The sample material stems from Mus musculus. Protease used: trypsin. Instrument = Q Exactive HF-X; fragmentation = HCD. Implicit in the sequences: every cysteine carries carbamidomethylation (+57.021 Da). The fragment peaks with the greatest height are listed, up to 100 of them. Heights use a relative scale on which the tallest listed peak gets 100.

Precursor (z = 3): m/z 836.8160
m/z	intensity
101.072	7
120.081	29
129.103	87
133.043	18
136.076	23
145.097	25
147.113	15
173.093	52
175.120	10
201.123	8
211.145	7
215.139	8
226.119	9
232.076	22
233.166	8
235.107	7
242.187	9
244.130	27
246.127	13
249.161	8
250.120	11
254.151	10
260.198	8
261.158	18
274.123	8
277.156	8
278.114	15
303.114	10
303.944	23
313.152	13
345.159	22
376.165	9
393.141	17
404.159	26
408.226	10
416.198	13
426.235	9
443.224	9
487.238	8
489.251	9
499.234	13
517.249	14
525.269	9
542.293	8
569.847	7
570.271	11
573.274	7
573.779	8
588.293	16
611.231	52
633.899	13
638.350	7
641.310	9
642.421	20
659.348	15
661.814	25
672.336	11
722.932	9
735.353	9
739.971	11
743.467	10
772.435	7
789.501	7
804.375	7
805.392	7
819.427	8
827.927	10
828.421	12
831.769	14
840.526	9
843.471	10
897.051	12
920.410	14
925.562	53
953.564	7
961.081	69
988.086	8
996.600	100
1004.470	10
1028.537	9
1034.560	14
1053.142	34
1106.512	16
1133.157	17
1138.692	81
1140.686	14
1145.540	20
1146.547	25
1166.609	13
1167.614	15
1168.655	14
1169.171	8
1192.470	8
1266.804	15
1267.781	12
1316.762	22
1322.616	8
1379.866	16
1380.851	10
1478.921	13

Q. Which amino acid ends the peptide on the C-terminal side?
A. Residue: lysine (K).

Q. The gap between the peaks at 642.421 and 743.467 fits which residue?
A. The distance between the peaks is 101.046, which fits the residue mass of threonine (T), 101.048.

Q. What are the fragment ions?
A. 147.11 (y_1 +K) | 260.20 (y_2 +L) | 642.42 (y_6) | 743.47 (y_7 +T) | 1138.69 (y_11) | 569.85 (y_11 2+) | 633.90 (y_12 2+ +K) | 1379.87 (y_13 +I) | 739.97 (y_14 2+ +V) | 789.50 (y_15 2+ +V) | 897.05 (y_17 2+ +NT) | 925.56 (y_18 2+ +G) | 961.08 (y_19 2+ +A) | 996.60 (y_20 2+ +A) | 1053.14 (y_21 2+ +L) | 1133.16 (y_22 2+ +C) | 173.09 (b_2 +TA) | 244.13 (b_3 +A) | 404.16 (b_4 +C) | 517.25 (b_5 +L) | 129.10 (y_1-H2O) | 242.19 (y_2-H2O) | 953.56 (y_9-NH3) | 988.09 (y_20-NH3 2+) | 226.12 (b_3-H2O) | 499.23 (b_5-H2O) | 570.27 (b_6-H2O) | 641.31 (b_7-H2O) | 145.10 (a_2) | 376.17 (a_4) | 489.25 (a_5) | 201.12 (internal TV) | 211.15 (internal PL) | 215.14 (internal LT) | 232.08 (internal AC) | 246.13 (internal CL-CO) | 274.12 (internal CL) | 303.11 (internal AAC) | 345.16 (internal ACL) | 416.20 (internal AACL) | 426.24 (internal QVTP) | 101.07 (Imm-Q) | 133.04 (Imm-C(cam))

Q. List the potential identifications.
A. {"TAACLAAGNTVVIKPAQVTPLTALK": "confident"}
Probable second peptide in the scan: NYDIGAALDTIQYSK, 2+, precursor 836.42. Ions: 278.11 (b_2) | 393.14 (b_3) | 525.27 (y_4) | 638.35 (y_5) | 1166.61 (y_11)